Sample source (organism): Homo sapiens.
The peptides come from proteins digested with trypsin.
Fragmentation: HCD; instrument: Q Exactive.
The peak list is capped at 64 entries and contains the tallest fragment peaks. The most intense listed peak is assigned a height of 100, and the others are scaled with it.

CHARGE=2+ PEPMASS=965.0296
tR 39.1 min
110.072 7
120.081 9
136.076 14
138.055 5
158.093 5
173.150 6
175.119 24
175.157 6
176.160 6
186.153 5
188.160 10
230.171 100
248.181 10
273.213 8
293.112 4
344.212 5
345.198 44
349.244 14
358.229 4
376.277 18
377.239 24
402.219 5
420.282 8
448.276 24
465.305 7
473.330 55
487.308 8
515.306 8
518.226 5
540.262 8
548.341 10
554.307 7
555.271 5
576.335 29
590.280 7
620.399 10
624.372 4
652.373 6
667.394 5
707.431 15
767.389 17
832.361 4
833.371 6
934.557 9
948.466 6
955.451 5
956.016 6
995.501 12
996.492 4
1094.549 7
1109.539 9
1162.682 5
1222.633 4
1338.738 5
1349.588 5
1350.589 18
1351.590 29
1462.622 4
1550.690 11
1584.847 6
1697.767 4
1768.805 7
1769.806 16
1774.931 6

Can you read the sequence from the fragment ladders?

The 2+ precursor at m/z 965.0296 corresponds to a neutral mass of 1928.045 Da.

y series, C-terminal residue first, counted from water plus a proton (19.018):
y1 376.277: +357.259 = K(+229.16)
y2 473.330: +97.053 = P
y3 620.399: +147.069 = F
y4 707.431: +87.032 = S
y6 934.557: +227.126 = a gap consistent with A + R, or L/I + N, or Q + V
y8 1162.682: +228.125 = a gap consistent with D + L/I, or E + V
Last y -> MH+ (whole peptide): 766.37 = residues not identified by this step

Reading the b ions from the N-terminus, with a proton (1.007) as the start:
b1 345.198: +344.191 = a mass that would fit D, after taking off the terminal +229.16
b2 402.219: +57.021 = G
b3 515.306: +113.087 = L/I
b5 767.389: +252.083 = a gap consistent with D + H
b7 995.501: +228.112 = a gap consistent with D + L/I, or E + V, or M + P
b8 1109.539: +114.038 = N
b9 1222.633: +113.094 = L/I

So far the sequence reads (344.191 Da)GL(252.083 Da)(228.112 Da)NLSFPK(tmt), with masses in place of the unread parts. Each L may be isoleucine.

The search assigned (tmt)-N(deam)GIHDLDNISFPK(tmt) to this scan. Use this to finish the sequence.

- (tmt)-N(deam): calculated 344.190, observed 344.191
- HD: calculated 252.086, observed 252.083
- LD: calculated 228.111, observed 228.112
Whole peptide: calculated 1928.041 Da, measured 1928.045.

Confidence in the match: 99%
Annotated peaks:
  110.07 Imm-H
  120.08 Imm-F
  230.17 cleaved tag
  345.20 b1
  376.28 y1
  402.22 b2
  473.33 y2
  487.31 a3
  515.31 b3
  555.27 b8^2+
  620.40 y3
  707.43 y4
  767.39 b5
  934.56 y6
  956.02 precursor-18^2+
  995.50 b7
  1109.54 b8
  1162.68 y8
  1222.63 b9
  1584.85 y12